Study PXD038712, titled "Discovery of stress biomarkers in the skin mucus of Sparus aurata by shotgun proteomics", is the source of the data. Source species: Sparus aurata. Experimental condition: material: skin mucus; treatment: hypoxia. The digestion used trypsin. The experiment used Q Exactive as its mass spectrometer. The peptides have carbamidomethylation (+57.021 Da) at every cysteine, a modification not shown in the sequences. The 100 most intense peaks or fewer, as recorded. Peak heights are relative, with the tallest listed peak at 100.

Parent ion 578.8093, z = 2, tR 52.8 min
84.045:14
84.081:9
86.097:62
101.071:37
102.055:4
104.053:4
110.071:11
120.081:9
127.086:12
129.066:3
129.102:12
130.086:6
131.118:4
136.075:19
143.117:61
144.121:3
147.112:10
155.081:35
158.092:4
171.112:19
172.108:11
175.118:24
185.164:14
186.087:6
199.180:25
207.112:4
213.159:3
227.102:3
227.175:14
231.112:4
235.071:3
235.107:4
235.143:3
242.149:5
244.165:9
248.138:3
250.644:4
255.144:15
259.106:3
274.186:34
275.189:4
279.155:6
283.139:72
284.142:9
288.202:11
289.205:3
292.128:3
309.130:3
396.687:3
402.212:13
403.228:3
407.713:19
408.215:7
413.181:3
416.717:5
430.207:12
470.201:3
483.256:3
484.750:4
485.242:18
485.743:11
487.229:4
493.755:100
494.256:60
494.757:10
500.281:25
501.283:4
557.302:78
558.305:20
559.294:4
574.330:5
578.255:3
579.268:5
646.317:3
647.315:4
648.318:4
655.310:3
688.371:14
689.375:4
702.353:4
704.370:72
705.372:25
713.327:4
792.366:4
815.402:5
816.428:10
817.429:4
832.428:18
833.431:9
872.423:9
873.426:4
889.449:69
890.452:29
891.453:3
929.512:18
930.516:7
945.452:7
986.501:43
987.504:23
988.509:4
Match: AVPGQFGPEVR
Estimated confidence: 99%
Alternative assignments: none
Elemental formula: C52H81N15O15 | Backbone bonds with an ion: 9 of 10 | Source protein: Macrophage-capping protein (CAPG, A0A671VU84) | Position in protein: 23-33 | Order not fixed by the main ion series: A1-V2
Assigned peaks:
ion	m/z
immonium E-H2O	84.045
immonium Q	101.071
immonium E	102.055
immonium F	120.081
internal PG-CO	127.086
a2	143.117
a2 M+1	144.121
internal PG	155.081
y1-NH3	158.092
b2	171.112
y1	175.118
internal GQ	186.087
internal PE	227.102
y2	274.186
y2 M+1	275.189
y5²⁺	279.155
internal PGQ	283.139
internal PGQ M+1	284.142
y3	403.228
y7-H2O²⁺	407.713
y7-H2O²⁺ M+1	408.215
y7²⁺	416.717
internal PGQF	430.207
y4-NH3	483.256
y9-H2O²⁺	484.750
y9-NH3²⁺	485.242
y9-NH3²⁺ M+1	485.743
internal PGQFG	487.229
y9²⁺	493.755
y9²⁺ M+1	494.256
y9²⁺ M+2	494.757
y4	500.281
y4 M+1	501.283
y5	557.302
y5 M+1	558.305
y6	704.370
y6 M+1	705.372
y7-NH3	815.402
y7	832.428
y7 M+1	833.431
y8-NH3	872.423
y8-NH3 M+1	873.426
y8	889.449
y8 M+1	890.452
y8 M+2	891.453
y9	986.501
y9 M+1	987.504
y9 M+2	988.509